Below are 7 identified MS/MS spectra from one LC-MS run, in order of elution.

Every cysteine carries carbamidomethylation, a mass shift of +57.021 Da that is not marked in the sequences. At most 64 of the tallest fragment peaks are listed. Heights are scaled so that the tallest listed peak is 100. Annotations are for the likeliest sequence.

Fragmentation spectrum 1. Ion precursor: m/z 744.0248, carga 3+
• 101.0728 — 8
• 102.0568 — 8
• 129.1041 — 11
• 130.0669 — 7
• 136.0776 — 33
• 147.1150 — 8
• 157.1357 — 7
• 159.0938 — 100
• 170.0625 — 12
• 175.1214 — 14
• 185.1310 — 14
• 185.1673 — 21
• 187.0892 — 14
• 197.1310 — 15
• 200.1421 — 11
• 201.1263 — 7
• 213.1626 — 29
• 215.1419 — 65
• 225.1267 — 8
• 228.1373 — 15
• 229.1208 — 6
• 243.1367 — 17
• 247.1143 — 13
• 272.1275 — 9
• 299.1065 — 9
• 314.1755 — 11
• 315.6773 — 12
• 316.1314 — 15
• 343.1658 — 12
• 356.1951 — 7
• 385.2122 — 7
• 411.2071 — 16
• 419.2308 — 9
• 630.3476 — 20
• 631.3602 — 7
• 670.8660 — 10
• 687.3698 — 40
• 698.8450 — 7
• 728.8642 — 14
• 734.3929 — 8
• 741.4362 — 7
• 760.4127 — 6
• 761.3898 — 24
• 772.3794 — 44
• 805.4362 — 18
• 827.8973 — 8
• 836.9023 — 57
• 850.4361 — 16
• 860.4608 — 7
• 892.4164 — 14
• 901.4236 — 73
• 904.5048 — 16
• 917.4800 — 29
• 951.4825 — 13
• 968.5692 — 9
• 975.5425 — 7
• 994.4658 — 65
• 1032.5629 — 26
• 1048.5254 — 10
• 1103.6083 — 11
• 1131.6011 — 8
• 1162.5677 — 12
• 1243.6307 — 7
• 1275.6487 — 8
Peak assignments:
175.1214  y(1)
630.3476  y(5)
315.6773  y(5)^2
687.3698  y(6)
850.4361  y(7)
951.4825  y(8)
728.8642  y(12)^2
772.3794  y(13)^2
836.9023  y(14)^2
901.4236  y(15)^2
994.4658  y(16)^2
243.1367  b(2)
827.8973  y(14)-H2O^2
892.4164  y(15)-H2O^2
225.1267  b(2)-H2O
411.2071  b(3)-H2O
102.0568  a(1)
215.1419  a(2)
200.1421  int NL-CO
228.1373  int NL
316.1314  int WE
136.0776  immonium Y
159.0938  immonium W
Putative peptide: ELWEESGRYETYGPNLMR [0.99]
Likely also present: IVINMGVGDAVSNAK [z=2] - y(1) 147.1150, b(2) 213.1626, y(4) 419.2308, y(8) 761.3898, y(9) 860.4608, y(10) 917.4800, y(11) 1048.5254, y(12) 1162.5677, y(13) 1275.6487

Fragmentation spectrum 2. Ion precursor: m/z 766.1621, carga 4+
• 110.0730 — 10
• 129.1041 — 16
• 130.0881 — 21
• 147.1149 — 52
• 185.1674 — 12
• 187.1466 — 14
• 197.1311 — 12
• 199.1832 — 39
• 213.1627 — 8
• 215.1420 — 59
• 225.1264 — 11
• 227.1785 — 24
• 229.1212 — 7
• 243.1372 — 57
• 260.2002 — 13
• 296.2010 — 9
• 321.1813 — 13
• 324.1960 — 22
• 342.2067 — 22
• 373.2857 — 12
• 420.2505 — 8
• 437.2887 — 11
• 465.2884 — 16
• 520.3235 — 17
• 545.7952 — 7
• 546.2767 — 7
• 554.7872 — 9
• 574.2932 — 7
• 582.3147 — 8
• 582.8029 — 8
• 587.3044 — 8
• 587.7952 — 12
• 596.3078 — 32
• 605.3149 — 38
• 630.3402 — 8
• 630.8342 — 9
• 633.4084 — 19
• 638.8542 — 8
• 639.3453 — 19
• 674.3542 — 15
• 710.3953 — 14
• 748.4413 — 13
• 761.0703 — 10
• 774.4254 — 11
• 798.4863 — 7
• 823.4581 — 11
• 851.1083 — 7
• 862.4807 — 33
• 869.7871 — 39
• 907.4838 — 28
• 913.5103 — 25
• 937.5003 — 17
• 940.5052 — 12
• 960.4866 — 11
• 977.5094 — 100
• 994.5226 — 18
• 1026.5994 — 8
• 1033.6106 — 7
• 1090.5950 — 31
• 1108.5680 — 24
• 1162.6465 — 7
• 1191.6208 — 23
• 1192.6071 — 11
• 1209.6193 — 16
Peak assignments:
147.1149  y(1)
321.1813  y(3)
420.2505  y(4)
1033.6106  y(10)
1162.6465  y(11)
710.3953  y(14)^2
774.4254  y(15)^2
869.7871  y(25)^3
907.4838  y(26)^3
940.5052  y(27)^3
243.1372  b(2)
342.2067  b(3)
129.1041  y(1)-H2O
130.0881  y(1)-NH3
225.1264  b(2)-H2O
324.1960  b(3)-H2O
215.1420  a(2)
Putative peptide: ELVLGEEDGKETTIQSGLESADKVIVSSK [0.90]
Likely also present: IITHPNFNGNTLDNDIM[+15.9949]LIK [z=3] - b(2) 227.1785, y(2) 260.2002, y(3) 373.2857, b(4) 465.2884, y(4) 520.3235, y(5) 633.4084, y(6) 748.4413, b(7) 823.4581, y(7) 862.4807, b(8) 937.5003, y(8) 977.5094, b(9) 994.5226, y(9) 1090.5950, b(10) 1108.5680, b(11) 1209.6193

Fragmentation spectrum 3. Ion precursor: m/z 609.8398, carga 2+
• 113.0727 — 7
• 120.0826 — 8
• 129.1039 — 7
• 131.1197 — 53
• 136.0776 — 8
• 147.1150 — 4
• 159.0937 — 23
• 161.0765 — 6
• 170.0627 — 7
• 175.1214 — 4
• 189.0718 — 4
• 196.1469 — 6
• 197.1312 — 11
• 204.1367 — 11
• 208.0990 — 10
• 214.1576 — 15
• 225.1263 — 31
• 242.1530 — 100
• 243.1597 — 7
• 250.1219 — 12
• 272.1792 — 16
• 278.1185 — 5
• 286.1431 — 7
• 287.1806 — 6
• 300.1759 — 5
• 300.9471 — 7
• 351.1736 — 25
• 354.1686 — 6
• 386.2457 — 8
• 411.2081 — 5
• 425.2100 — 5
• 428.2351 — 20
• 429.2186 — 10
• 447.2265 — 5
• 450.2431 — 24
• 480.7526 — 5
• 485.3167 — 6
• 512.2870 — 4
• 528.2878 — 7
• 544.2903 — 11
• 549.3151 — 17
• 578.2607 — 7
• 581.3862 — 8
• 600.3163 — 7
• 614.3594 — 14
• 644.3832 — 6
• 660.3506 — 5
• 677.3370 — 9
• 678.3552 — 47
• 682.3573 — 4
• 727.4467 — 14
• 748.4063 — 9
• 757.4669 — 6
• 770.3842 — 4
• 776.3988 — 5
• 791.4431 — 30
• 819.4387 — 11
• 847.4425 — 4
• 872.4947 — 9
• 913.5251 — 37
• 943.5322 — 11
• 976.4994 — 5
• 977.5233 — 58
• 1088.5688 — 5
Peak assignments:
147.1150  y(1)
204.1367  y(2)
351.1736  y(3)
450.2431  y(4)
549.3151  y(5)
678.3552  y(6)
791.4431  y(7)
977.5233  y(8)
242.1530  b(2)
428.2351  b(3)
129.1039  y(1)-H2O
386.2457  y(4)-CH4SO
485.3167  y(5)-CH4SO
614.3594  y(6)-CH4SO
660.3506  y(6)-H2O
727.4467  y(7)-CH4SO
913.5251  y(8)-CH4SO
480.7526  y(8)-NH3^2
544.2903  y(9)-H2O^2
225.1263  b(2)-NH3
411.2081  b(3)-NH3
214.1576  a(2)
272.1792  int WI-CO
300.1759  int WI
429.2186  int WIE
528.2878  int WIEV
159.0937  immonium W
Putative peptide: LQWIEVVM[+15.9949]GK [0.99]
Likely also present: NYADLAADLVR [z=2] - y(1) 175.1214, b(2) 278.1185, y(6) 644.3832, y(7) 757.4669, y(8) 872.4947, y(9) 943.5322

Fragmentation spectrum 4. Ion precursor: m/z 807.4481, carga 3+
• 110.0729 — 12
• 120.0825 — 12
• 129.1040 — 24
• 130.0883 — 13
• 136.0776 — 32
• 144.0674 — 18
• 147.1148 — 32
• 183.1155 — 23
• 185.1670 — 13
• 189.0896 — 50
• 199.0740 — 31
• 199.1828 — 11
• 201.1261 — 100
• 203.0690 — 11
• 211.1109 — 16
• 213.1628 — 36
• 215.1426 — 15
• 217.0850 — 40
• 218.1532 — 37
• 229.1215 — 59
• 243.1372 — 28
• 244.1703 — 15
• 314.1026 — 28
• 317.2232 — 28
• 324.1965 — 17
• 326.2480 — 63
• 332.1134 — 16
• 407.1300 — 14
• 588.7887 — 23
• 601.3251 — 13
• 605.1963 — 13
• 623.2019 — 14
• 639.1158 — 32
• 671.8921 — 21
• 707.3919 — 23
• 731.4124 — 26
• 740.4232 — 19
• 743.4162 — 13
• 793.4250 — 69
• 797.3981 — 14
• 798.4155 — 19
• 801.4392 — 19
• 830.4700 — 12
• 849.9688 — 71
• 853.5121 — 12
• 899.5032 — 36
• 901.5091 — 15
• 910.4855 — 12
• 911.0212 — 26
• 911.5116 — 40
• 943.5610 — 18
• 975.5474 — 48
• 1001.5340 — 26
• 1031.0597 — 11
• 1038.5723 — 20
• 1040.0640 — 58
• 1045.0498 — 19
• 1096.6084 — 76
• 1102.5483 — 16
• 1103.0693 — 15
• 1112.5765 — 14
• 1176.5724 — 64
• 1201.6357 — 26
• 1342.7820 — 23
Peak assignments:
147.1148  y(1)
1342.7820  y(12)
671.8921  y(12)^2
740.4232  y(13)^2
853.5121  y(15)^2
911.0212  y(16)^2
975.5474  y(17)^2
1040.0640  y(18)^2
1096.6084  y(19)^2
229.1215  b(2)
129.1040  y(1)-H2O
130.0883  y(1)-NH3
731.4124  y(13)-H2O^2
1031.0597  y(18)-H2O^2
211.1109  b(2)-H2O
324.1965  b(3)-H2O
201.1261  a(2)
801.4392  prec-H2O^3
110.0729  immonium H
Putative peptide: EVLEEDLIHPLKEINSIATEK [0.90]

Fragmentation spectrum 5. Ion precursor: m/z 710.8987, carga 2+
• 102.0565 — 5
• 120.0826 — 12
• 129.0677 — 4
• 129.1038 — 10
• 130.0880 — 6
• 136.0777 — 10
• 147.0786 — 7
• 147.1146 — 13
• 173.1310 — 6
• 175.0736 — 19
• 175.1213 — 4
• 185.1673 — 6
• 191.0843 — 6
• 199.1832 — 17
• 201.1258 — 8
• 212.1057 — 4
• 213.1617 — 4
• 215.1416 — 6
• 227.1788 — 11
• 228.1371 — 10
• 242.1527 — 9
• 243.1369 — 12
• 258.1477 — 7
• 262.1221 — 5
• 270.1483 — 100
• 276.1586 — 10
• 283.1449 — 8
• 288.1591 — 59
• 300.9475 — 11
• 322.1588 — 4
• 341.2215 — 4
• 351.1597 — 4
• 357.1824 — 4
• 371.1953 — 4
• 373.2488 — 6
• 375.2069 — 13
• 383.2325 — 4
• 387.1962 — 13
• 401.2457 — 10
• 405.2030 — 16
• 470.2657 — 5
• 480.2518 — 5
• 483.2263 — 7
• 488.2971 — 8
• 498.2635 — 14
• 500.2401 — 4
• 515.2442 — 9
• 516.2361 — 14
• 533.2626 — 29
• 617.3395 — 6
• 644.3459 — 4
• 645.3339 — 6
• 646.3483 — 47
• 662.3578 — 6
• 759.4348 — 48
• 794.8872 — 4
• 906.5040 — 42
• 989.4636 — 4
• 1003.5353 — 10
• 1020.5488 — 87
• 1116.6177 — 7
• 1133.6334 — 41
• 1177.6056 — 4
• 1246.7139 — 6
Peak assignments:
147.1146  y(1)
276.1586  y(2)
405.2030  y(3)
533.2626  y(4)
646.3483  y(5)
759.4348  y(6)
906.5040  y(7)
1020.5488  y(8)
1133.6334  y(9)
1246.7139  y(10)
175.0736  b(2)
288.1591  b(3)
401.2457  b(4)
662.3578  b(6)
129.1038  y(1)-H2O
130.0880  y(1)-NH3
258.1477  y(2)-H2O
387.1962  y(3)-H2O
516.2361  y(4)-NH3
270.1483  b(3)-H2O
383.2325  b(4)-H2O
498.2635  b(5)-NH3
644.3459  b(6)-H2O
645.3339  b(6)-NH3
147.0786  a(2)
373.2488  a(4)
173.1310  int SL-CO
199.1832  int LL-CO
201.1258  int SL
227.1788  int LL
228.1371  int LN
242.1527  int LQ
262.1221  int NF
341.2215  int LLN
371.1953  int LQE
375.2069  int LNF
500.2401  int LQEE
102.0565  immonium E
120.0826  immonium F
Putative peptide: SSLLNFLLQEEK [0.99]

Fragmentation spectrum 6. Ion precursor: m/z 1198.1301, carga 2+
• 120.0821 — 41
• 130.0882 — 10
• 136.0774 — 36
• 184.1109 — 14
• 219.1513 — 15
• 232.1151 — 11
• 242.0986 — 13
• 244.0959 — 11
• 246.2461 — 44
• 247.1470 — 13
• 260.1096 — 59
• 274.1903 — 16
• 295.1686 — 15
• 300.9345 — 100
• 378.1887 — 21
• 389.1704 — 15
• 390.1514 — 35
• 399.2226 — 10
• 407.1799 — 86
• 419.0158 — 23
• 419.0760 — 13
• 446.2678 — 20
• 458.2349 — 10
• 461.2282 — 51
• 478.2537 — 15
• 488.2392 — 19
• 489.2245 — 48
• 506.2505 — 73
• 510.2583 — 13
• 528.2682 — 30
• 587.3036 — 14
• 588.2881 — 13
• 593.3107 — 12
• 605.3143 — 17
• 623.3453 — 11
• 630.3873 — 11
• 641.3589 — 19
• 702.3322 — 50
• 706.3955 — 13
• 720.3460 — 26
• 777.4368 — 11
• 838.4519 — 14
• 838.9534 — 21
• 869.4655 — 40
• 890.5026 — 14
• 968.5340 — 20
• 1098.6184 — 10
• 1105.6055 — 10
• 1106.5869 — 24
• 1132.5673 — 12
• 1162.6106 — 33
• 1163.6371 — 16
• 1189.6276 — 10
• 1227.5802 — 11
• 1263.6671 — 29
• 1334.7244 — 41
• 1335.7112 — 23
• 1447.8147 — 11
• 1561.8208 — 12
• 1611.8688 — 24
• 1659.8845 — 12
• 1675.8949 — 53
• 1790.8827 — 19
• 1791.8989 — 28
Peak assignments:
446.2678  y(4)
630.3873  y(6)
777.4368  y(7)
890.5026  y(8)
1105.6055  y(11)
1162.6106  y(12)
1263.6671  y(13)
1334.7244  y(14)
1447.8147  y(15)
1675.8949  y(17)
838.4519  y(17)^2
260.1096  b(2)
407.1799  b(3)
506.2505  b(4)
605.3143  b(5)
720.3460  b(6)
1132.5673  b(10)
130.0882  y(1)-NH3
623.3453  y(13)-H2O^2
1561.8208  y(16)-NH3
242.0986  b(2)-H2O
389.1704  b(3)-H2O
390.1514  b(3)-NH3
488.2392  b(4)-H2O
489.2245  b(4)-NH3
587.3036  b(5)-H2O
588.2881  b(5)-NH3
702.3322  b(6)-H2O
232.1151  a(2)
478.2537  a(4)
1189.6276  prec-NH3^2
219.1513  int FV-CO
247.1470  int FV
378.1887  int MFV
120.0821  immonium F
838.9534  y(17)^2+i
Putative peptide: QMFVVDPMLATGGSAIM[+15.9949]AIDALK [0.90]

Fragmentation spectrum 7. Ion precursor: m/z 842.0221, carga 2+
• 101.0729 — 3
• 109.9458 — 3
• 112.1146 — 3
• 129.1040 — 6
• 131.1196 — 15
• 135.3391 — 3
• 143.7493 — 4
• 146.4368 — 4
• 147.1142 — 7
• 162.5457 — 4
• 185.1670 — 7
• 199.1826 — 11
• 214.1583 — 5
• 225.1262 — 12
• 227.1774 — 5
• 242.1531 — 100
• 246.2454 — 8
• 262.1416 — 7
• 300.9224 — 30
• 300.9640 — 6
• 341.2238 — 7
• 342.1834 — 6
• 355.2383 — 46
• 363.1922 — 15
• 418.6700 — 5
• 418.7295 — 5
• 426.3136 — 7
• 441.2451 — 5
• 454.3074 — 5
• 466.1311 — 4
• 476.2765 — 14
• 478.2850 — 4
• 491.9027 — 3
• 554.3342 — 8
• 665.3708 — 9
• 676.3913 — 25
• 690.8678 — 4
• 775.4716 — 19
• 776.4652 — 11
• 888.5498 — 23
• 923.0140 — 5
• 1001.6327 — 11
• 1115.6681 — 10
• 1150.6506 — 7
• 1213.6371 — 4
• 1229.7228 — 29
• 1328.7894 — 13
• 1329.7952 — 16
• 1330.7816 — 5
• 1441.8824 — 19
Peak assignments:
147.1142  y(1)
262.1416  y(2)
363.1922  y(3)
476.2765  y(4)
676.3913  y(6)
775.4716  y(7)
888.5498  y(8)
1001.6327  y(9)
1115.6681  y(10)
1229.7228  y(11)
1328.7894  y(12)
1441.8824  y(13)
242.1531  b(2)
355.2383  b(3)
454.3074  b(4)
129.1040  y(1)-H2O
776.4652  y(14)-H2O^2
225.1262  b(2)-NH3
665.3708  b(6)-NH3
214.1583  a(2)
426.3136  a(4)
199.1826  int LL-CO
227.1774  int LL
341.2238  int QLV
342.1834  int NNL
101.0729  immonium Q
1329.7952  y(12)+i
Putative peptide: LQLVNNLLVSIITDK [0.99]

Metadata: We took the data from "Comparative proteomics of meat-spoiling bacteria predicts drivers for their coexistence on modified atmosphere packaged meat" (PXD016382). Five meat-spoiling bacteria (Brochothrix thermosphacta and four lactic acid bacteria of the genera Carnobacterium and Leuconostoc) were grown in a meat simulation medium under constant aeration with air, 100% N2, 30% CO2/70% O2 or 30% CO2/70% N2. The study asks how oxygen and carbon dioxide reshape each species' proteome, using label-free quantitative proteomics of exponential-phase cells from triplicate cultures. Conditions of this sample: material: bacterial cells; medium: meat simulation medium; time: exponential growth phase. Digested with trypsin. Spectra were recorded on Q Exactive HF-X using HCD fragmentation.